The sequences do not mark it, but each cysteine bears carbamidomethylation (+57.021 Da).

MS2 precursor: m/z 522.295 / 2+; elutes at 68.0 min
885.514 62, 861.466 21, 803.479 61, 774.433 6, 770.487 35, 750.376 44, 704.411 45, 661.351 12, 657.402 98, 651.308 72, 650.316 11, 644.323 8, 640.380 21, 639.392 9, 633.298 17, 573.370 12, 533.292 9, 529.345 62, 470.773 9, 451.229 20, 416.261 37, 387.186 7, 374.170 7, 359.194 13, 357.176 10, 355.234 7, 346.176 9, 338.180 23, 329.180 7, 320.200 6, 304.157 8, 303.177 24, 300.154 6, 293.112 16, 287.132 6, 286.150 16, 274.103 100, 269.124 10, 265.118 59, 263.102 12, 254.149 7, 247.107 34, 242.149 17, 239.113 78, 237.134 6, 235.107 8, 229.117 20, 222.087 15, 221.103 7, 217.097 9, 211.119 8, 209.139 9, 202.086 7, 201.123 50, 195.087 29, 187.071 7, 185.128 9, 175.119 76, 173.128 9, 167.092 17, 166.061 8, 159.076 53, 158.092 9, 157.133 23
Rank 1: SADIQLIQR
How sure: 99%
Molecular formula: C44H78N14O15 | Intensity explained: 41% | Backbone bonds with an ion: 7 of 8 | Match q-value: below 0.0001 | Organism: Ruegeria pomeroyi
Identified fragments: 274.103 (b3) | 657.402 (y5) | 175.119 (y1) | 885.514 (y7) | 529.345 (y4) | 159.076 (b2) | 416.261 (y3) | 770.487 (y6) | 303.177 (y2) | 640.380 (y5-NH3) | 286.150 (y2-NH3) | 359.194 (a4) | 357.176 (internal DIQ) | 158.092 (y1-NH3) | 387.186 (b4) | 355.234 (internal IQL) | 300.154 (internal ADI)
Probably mixed in: THVMTLLAR (2+, m/z 521.30): 239.113 (b2) | 338.180 (b3) | 573.370 (y5) | 704.411 (y6) | 803.479 (y7)

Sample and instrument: The study covers Alteromonas macleodii and Ruegeria pomeroyi DSS-3. Sample conditions: strain: DSS-3; material: cells; medium: acetate. The peptides result from digestion with trypsin. Measured on Orbitrap Fusion.